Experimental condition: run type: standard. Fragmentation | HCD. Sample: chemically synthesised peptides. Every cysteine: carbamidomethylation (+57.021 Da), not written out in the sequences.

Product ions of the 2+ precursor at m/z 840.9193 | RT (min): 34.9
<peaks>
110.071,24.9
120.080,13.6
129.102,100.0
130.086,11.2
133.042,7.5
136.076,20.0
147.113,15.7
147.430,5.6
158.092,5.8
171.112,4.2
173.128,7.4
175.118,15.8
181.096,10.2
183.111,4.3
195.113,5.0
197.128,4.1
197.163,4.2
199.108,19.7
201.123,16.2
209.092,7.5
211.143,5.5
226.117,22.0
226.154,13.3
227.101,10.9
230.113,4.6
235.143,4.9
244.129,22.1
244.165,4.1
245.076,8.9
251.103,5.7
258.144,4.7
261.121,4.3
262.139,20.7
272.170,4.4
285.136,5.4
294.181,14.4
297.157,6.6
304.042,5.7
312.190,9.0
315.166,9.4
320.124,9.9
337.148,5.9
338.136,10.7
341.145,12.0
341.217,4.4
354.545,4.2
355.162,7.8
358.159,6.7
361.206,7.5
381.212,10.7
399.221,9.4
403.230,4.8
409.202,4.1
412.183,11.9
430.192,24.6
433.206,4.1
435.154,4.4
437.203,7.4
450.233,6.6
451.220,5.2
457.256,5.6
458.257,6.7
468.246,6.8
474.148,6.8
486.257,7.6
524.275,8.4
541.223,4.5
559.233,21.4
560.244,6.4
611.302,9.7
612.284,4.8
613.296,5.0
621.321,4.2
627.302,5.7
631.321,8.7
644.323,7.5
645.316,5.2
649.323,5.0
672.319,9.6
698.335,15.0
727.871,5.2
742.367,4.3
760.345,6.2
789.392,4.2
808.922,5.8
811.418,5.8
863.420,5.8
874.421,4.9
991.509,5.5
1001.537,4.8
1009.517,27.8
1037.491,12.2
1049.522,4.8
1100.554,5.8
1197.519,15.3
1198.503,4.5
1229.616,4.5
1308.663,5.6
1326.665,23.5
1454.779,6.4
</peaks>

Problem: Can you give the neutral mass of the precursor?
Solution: 1679.824 Da [(m/z − 1.00728) × 2].

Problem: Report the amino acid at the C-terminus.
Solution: Lysine, symbol K.

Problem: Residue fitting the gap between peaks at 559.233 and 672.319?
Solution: The interval measures 113.086 and matches leucine or isoleucine (L/I), residue mass 113.084.

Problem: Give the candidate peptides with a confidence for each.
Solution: ADKDEIPTISSYVDK
Probability correct: 0.99

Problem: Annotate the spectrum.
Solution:
| m/z | ion |
|---|---|
| 147.113 | y1 +K |
| 262.139 | y2 +D |
| 361.206 | y3 +V |
| 524.275 | y4 +Y |
| 611.302 | y5 +S |
| 698.335 | y6 +S |
| 811.418 | y7 +I |
| 1009.517 | y9 +PT |
| 315.166 | b3 +ADK |
| 430.192 | b4 +D |
| 559.233 | b5 +E |
| 672.319 | b6 +I |
| 129.102 | y1-H2O |
| 130.086 | y1-NH3 |
| 244.129 | y2-H2O |
| 991.509 | y9-H2O |
| 297.157 | b3-H2O |
| 412.183 | b4-H2O |
| 541.223 | b5-H2O |
| 644.323 | a6 |
| 294.181 | int. IPT-H2O |
| 312.190 | int. IPT |
| 320.124 | int. SSY-H2O |
| 338.136 | int. SSY |
| 358.159 | int. DEI |
| 399.221 | int. PTIS |
| 437.203 | int. SSYV |
| 451.220 | int. ISSY |
| 486.257 | int. KDEI |
| 649.323 | int. PTISSY |
| 136.076 | imm. Y |